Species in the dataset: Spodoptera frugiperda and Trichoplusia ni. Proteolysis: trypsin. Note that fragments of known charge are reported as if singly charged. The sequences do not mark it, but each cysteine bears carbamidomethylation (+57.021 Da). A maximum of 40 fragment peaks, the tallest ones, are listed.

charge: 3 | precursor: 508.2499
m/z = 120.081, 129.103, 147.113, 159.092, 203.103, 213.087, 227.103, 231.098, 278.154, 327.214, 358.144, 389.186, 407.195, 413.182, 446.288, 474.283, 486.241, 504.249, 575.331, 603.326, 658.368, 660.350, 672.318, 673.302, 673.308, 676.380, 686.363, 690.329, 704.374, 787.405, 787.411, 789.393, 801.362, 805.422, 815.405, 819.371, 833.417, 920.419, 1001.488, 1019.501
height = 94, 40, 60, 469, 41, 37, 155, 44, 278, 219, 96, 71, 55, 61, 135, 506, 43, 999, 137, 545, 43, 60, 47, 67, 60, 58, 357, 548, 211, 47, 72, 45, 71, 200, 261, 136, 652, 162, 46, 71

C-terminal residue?
Lysine, symbol K.

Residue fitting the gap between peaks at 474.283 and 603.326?
For a gap of 129.043, the match is glutamate (E), with residue mass 129.043.

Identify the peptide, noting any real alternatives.
RVAFETEWPEMK
Posterior probability: 0.99
Not ruled out: none

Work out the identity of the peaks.
b2-NH3++ 120.081, y1-H2O+ 129.103, y1+ 147.113, immonium W 159.092, internal ET-CO 203.103, internal ET-H2O 213.087, internal PE 227.103, internal ET 231.098, y2+ 278.154, b3+ 327.214, internal PEM 358.144, y3-H2O+ 389.186, y3+ 407.195, internal EWP 413.182, a4+ 446.288, b4+ 474.283, y4-H2O+ 486.241, y4+ 504.249, a5+ 575.331, b5+ 603.326, y5-H2O+ 672.318, y5-NH3+ 673.302, a6+ 676.380, b6-H2O+ 686.363, y5+ 690.329, b6+ 704.374, y6-H2O+ 801.362, a7+ 805.422, b7-H2O+ 815.405, y6+ 819.371, b7+ 833.417, y7+ 920.419, b8-H2O+ 1001.488, b8+ 1019.501

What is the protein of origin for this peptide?
glutathione transferase (LOC113497263, A0A7E5VWQ0, Trichoplusia ni), residues 33 to 44.

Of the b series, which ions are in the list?
b3, b4, b5, b6, b7 and b8.

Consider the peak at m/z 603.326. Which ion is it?
m/z 603.326 corresponds to b5+, i.e. the first 5 residues (RVAFE), charge 1+.

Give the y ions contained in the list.
y1, y2, y3, y4, y5, y6 and y7.